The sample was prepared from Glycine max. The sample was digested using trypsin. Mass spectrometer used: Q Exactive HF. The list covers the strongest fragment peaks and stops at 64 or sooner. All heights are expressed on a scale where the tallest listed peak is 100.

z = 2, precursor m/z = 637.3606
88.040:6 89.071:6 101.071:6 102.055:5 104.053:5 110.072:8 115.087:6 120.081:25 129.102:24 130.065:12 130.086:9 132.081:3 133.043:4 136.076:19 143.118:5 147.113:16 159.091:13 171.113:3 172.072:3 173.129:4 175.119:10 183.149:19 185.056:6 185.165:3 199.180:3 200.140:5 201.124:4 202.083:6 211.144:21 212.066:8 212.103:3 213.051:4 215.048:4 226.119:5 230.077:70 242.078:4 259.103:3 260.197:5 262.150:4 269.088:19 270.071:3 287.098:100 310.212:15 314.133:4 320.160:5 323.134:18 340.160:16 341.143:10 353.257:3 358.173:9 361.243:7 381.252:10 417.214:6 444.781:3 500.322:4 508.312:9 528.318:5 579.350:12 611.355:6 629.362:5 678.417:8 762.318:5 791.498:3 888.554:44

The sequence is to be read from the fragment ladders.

Precursor: m/z 637.3606; charge: 2+; neutral mass: 1272.707 Da.

Start at 19.018 (water plus a proton) and follow the y series from the C-terminus:
y1 147.113: +128.095 = K
y2 260.197: +113.084 = L/I
y3 361.243: +101.046 = T
y4 508.312: +147.069 = F
y5 579.350: +71.038 = A
y6 678.417: +99.067 = V
y7 791.498: +113.081 = L/I
y8 888.554: +97.056 = P
The whole peptide (MH+) lies 385.16 above the last y ion, matching unidentified residues

b-ion series, N-terminus onward, starting at 1.007 (a proton):
b2 230.077: +229.070 = possibly D + N (order not shown)
b3 287.098: +57.021 = G

Across the two ladders, b 287.098 to the complement of y 888.554: 99.07 = V

Reading, N- to C-terminus: [229.070 Da]GVPLVAFTLK (unresolved stretches are given as masses). L = Leu or Ile.

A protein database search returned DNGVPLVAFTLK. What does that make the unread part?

DN accounts for the 229.070 gap (calc. 229.070).
Total: 1272.708 Da calculated, 1272.707 Da from the precursor.

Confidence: very high, 99%
Peak labels: [(88.040, "a1"), (120.081, "imm. F"), (129.102, "y1-H2O"), (130.086, "y1-NH3"), (143.118, "internal VA-CO"), (147.113, "y1"), (171.113, "internal VA"), (172.072, "internal NG"), (183.149, "internal PL-CO"), (202.083, "a2"), (211.144, "internal PL"), (212.066, "b2-H2O"), (213.051, "b2-NH3"), (230.077, "b2"), (259.103, "a3"), (260.197, "y2"), (269.088, "b3-H2O"), (270.071, "b3-NH3"), (287.098, "b3"), (310.212, "internal VPL"), (320.160, "internal AFT"), (361.243, "y3"), (381.252, "internal PLVA"), (444.781, "y8 2+"), (508.312, "y4"), (528.318, "internal PLVAF"), (579.350, "y5"), (629.362, "internal PLVAFT"), (678.417, "y6"), (791.498, "y7"), (888.554, "y8")]